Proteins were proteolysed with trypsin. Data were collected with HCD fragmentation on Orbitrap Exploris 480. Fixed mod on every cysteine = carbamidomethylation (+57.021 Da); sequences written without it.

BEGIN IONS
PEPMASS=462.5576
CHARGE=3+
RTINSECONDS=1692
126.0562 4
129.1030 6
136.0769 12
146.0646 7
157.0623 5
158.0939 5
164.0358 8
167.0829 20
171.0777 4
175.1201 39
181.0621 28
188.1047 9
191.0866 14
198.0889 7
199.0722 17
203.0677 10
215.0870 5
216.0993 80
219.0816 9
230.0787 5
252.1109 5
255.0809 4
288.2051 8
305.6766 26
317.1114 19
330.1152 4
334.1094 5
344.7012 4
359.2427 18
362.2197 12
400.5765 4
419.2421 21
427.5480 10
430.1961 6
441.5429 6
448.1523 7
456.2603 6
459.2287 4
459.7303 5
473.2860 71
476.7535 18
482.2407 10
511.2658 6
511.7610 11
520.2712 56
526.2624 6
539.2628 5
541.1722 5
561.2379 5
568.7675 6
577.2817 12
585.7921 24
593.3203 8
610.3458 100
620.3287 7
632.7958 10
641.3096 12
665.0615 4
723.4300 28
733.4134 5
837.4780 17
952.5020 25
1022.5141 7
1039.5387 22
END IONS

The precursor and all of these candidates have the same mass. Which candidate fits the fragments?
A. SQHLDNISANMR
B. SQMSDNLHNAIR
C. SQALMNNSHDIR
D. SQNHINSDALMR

Candidate B. Matched b and y ions per candidate: 3 for A, 16 for B, 4 for C and 4 for D.

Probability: 99%
Annotation: 158.0939 (y1-NH3), 175.1201 (y1), 188.1047 (a2), 191.0866 (internal-MS-CO), 198.0889 (b2-H2O), 199.0722 (b2-NH3), 203.0677 (internal-SD), 216.0993 (b2), 219.0816 (internal-MS), 230.0787 (internal-DN), 252.1109 (internal-HN), 288.2051 (y2), 305.6766 (y5^2), 317.1114 (internal-SDN), 330.1152 (b3-NH3), 334.1094 (internal-MSD), 359.2427 (y3), 362.2197 (y6^2), 419.2421 (y7^2), 430.1961 (internal-SDNL), 448.1523 (internal-MSDN), 456.2603 (y4-NH3), 473.2860 (y4), 476.7535 (y8^2), 511.2658 (y9-H2O^2), 511.7610 (y9-NH3^2), 520.2712 (y9^2), 577.2817 (y10-NH3^2), 585.7921 (y10^2), 593.3203 (y5-NH3), 610.3458 (y5), 641.3096 (y11-NH3^2), 723.4300 (y6), 837.4780 (y7), 952.5020 (y8), 1022.5141 (y9-NH3), 1039.5387 (y9)